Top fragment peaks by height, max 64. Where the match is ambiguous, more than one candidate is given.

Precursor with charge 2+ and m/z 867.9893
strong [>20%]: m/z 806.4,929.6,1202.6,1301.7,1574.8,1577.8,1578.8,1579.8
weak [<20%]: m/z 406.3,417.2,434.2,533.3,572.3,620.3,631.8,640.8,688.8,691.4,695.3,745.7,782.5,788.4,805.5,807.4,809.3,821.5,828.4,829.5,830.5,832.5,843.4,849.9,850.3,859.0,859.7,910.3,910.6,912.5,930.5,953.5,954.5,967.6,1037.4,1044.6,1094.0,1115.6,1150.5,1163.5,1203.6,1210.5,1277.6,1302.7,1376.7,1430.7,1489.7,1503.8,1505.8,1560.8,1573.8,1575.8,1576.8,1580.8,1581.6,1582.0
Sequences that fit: {"[TMTpro]-EVSADFPINVLAR": "99%"}
Chemical formula: C72[13C]7H128N18[15N]2O23
Error: +0.2 ppm
Explained intensity: 61%
Backbone bonds with an ion: 11 of 12
Protein match: Putative cytochrome P450 hydroxylase (KY5_2597, A0A291Q7Z9)
Location: 148-160
Organism: Streptomyces formicae
Annotated peaks:
| m/z | ion |
|---|---|
| 572.3 | y5 |
| 782.5 | y7 +PI |
| 929.6 | y8 +F |
| 1044.6 | y9 +D |
| 1115.6 | y10 +A |
| 1202.6 | y11 +S |
| 1301.7 | y12 +V |
| 434.2 | b1 +[TMTpro]-E |
| 533.3 | b2 +V |
| 620.3 | b3 +S |
| 691.4 | b4 +A |
| 806.4 | b5 +D |
| 953.5 | b6 +F |
| 1163.5 | b8 +PI |
| 1277.6 | b9 +N |
| 1376.7 | b10 +V |
| 1489.7 | b11 +L |
| 1560.8 | b12 +A |
| 912.5 | y8-NH3 |
| 788.4 | b5-H2O |
| 406.3 | a1 |
| 859.0 | precursor-H2O++ |
| 807.4 | b5 M+1 |
| 930.5 | y8 M+1 |
| 954.5 | b6 M+1 |
| 1203.6 | y11 M+1 |
| 1302.7 | y12 M+1 |

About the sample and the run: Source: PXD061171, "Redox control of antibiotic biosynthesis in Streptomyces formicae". The sample was prepared from Streptomyces formicae. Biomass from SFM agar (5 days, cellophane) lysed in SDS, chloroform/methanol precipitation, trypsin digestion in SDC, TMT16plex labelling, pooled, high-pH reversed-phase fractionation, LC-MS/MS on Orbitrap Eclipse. Experimental condition: material: whole-cell biomass; medium: SFM agar; time: 5 days growth. The protease here was trypsin. Measured on Orbitrap Eclipse (CID). Fragments were measured at unit resolution, so match them within 0.5 m/z.